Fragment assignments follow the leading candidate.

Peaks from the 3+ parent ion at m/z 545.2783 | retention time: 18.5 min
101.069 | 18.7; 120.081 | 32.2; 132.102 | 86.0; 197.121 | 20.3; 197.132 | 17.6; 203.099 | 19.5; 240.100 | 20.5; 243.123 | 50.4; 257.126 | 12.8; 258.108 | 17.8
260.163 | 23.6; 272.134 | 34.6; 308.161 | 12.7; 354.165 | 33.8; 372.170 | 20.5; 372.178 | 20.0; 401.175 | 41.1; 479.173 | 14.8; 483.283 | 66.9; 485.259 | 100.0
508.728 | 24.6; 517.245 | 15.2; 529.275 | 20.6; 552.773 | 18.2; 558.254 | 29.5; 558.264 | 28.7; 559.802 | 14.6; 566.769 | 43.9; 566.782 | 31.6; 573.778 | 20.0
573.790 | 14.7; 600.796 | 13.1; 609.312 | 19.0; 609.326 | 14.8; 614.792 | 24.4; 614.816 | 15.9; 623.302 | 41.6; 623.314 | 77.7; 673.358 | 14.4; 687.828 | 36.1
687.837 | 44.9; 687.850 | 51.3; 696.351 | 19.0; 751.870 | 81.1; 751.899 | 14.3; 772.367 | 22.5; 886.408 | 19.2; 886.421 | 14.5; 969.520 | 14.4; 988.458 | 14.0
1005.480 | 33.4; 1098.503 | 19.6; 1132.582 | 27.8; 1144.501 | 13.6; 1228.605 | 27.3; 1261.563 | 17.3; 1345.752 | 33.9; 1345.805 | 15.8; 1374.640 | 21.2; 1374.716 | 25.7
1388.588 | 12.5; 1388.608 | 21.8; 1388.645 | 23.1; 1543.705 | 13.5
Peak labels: 120.08 is imm F; 132.10 is y_1+; 240.10 is internal-EQ-H2O; 258.11 is internal-EQ; 260.16 is y_2+; 272.13 is b_2+; 372.18 is y_3-NH3+; 401.18 is b_3+; 485.26 is y_4-NH3+; 508.73 is b_8-NH3++; 517.25 is b_8++; 529.28 is b_4+; 558.26 is b_9-NH3++; 566.77 is b_9++; 614.79 is b_10-NH3++; 623.31 is b_10++; 687.84 is b_11++; 751.87 is b_12++; 772.37 is b_6+; 886.41 is b_7+; 1228.61 is b_10-NH3+; 1374.64 is b_11+
Possible sequences:
1) RDEKENNFVLEQL - near certain, 99%
Calculated monoisotopic mass: 1632.8107 Da; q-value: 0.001; From protein: Lymphocyte antigen 75 (LY75, O60449); Location: 1290-1302; Stretches of unproven order: R1-D2, E5-N6

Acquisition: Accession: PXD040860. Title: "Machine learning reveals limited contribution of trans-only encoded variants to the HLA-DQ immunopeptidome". The sample was sourced from Homo sapiens. Recorded for this sample: run type: fraction series; strain: IHW09004; material: HLA-homozygous B lymphoblastoid cells; medium: RPMI with 15% fetal bovine serum and sodium pyruvate; extract: HLA-DQ-bound peptides (SPVL3 antibody affinity eluate); fraction: RP-HPLC fraction 22. The peptides were not produced by a protease digestion step. Acquisition instrument: TripleTOF 5600.